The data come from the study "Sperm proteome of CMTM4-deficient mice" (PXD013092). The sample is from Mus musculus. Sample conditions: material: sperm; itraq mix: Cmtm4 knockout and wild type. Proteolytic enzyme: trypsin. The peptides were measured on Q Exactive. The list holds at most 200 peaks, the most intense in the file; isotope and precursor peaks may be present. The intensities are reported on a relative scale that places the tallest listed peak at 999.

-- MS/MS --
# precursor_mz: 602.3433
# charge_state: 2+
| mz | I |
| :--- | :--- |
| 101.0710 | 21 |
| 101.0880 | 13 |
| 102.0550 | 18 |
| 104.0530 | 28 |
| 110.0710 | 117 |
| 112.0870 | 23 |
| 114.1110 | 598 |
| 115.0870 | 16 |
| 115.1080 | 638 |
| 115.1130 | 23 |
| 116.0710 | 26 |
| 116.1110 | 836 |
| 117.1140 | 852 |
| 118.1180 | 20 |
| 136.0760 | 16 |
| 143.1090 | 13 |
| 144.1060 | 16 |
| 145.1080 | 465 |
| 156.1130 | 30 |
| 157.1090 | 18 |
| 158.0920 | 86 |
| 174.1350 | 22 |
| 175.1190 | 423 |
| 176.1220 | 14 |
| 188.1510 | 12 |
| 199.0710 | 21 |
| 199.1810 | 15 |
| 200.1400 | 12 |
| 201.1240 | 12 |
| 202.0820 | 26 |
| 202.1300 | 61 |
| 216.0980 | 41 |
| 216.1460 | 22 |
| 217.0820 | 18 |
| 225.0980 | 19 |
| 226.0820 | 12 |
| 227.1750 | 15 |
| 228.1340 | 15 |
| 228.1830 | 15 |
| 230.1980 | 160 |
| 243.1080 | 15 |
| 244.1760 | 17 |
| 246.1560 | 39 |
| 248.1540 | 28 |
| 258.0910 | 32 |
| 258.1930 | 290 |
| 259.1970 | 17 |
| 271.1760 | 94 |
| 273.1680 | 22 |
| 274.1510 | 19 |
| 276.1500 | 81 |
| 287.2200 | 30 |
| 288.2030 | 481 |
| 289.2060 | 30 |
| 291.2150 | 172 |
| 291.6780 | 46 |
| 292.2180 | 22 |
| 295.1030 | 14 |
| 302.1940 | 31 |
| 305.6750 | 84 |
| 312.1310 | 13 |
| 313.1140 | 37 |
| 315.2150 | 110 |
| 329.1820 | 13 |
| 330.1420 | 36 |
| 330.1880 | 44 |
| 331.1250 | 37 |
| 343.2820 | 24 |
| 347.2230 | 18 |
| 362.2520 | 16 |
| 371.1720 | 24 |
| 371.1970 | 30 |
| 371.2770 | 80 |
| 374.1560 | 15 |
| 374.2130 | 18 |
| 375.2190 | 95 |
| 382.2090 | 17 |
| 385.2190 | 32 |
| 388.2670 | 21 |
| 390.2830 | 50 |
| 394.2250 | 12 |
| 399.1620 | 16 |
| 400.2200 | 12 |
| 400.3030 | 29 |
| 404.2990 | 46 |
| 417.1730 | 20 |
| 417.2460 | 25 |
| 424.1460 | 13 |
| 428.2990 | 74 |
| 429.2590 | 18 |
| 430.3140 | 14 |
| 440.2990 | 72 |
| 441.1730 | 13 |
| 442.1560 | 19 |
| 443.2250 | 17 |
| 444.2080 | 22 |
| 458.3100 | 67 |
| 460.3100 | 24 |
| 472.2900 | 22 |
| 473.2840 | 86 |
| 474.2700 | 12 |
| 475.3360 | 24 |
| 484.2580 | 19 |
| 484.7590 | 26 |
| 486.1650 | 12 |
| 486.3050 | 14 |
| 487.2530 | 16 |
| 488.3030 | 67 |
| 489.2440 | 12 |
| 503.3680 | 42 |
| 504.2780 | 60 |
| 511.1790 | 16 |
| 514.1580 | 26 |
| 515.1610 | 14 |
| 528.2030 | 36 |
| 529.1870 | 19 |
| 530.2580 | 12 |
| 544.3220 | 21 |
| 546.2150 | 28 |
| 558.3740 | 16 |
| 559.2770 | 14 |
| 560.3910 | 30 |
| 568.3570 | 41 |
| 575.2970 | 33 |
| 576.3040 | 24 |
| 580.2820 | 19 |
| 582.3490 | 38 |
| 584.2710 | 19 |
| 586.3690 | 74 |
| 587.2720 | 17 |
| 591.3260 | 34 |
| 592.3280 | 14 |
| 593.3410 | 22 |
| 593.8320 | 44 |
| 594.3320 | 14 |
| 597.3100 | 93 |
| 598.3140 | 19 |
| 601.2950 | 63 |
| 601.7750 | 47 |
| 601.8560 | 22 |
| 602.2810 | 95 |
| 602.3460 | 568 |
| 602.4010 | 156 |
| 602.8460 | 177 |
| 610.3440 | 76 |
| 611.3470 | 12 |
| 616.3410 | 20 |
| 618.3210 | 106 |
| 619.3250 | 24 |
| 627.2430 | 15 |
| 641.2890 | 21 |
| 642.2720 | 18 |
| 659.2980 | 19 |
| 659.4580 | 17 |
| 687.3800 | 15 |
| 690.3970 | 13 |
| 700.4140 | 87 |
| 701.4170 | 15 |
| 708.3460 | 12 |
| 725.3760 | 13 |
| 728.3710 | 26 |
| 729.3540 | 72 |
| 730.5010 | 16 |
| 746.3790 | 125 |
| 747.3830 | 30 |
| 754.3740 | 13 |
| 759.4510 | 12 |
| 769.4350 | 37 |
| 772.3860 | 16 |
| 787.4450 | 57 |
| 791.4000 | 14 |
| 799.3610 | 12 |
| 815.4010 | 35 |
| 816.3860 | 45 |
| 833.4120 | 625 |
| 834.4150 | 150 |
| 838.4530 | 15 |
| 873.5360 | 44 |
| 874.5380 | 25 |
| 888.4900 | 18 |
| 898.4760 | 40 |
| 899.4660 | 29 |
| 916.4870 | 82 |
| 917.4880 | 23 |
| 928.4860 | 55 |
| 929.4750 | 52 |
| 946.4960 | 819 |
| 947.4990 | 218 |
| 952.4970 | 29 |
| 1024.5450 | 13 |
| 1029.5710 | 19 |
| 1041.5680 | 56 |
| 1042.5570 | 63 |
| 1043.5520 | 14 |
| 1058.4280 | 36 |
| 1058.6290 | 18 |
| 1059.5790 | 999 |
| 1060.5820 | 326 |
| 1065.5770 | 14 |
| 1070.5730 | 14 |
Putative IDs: {"[iTRAQ4plex]-LLSQNSEIR": "99%"}
Modifications: an iTRAQ 4-plex tag on the N-terminus; Molecular formula: C48[13C]3H90N15[15N]O17; Error: -1.7 ppm; Explained intensity: 65%; Cleavages seen: 8 of 8; Neutral mass: 1202.672 Da; Order taken from the database: none
Peak assignments:
y1 +R 175.1190
y2 +I 288.2030
y3 +E 417.2460
y4 +S 504.2780
y5 +N 618.3210
y6 +Q 746.3790
y7 +S 833.4120
y8 +L 946.4960
b1 +[iTRAQ4plex]-L 258.1930
b2 +L 371.2770
b3 +S 458.3100
b4 +Q 586.3690
b5 +N 700.4140
b6 +S 787.4450
b7 +E 916.4870
b8 +I 1029.5710
y1-18 157.1090
y1-17 158.0920
y2-17 271.1760
y3-17 400.2200
y4-17 487.2530
y6-18 728.3710
y6-17 729.3540
y7-18 815.4010
y7-17 816.3860
y8-18 928.4860
y8-17 929.4750
b3-18 440.2990
b4-18 568.3570
b6-18 769.4350
b7-18 898.4760
b7-17 899.4660
a1 230.1980
a2 343.2820
a3 430.3140
a4 558.3740
a6 759.4510
a7 888.4900
p-18^2 593.3410
p-17^2 593.8320
p^2 602.3460
int SE-18 199.0710
int LS 201.1240
int NS 202.0820
int SQ 216.0980
int SE 217.0820
int QN 243.1080
int SQN-18 312.1310
int NSE-18 313.1140
int LSQ 329.1820
int SQN 330.1420
int NSE 331.1250
int SQNS 417.1730
int LSQN 443.2250
int NSEI 444.2080
Q immonium 101.0710
E immonium 102.0550
R-17 immonium 112.0870
intact tag 145.1080
reporter 114.1110
reporter 115.1080
reporter 115.1130
reporter 116.1110
reporter 117.1140
reporter iso1 118.1180
y1 iso1 176.1220
b1 iso1 259.1970
y2 iso1 289.2060
p-17^2 iso1 594.3320
p^2 iso1 602.8460
y5 iso1 619.3250
b5 iso1 701.4170
y6 iso1 747.3830
y7 iso1 834.4150
b7 iso1 917.4880
y8 iso1 947.4990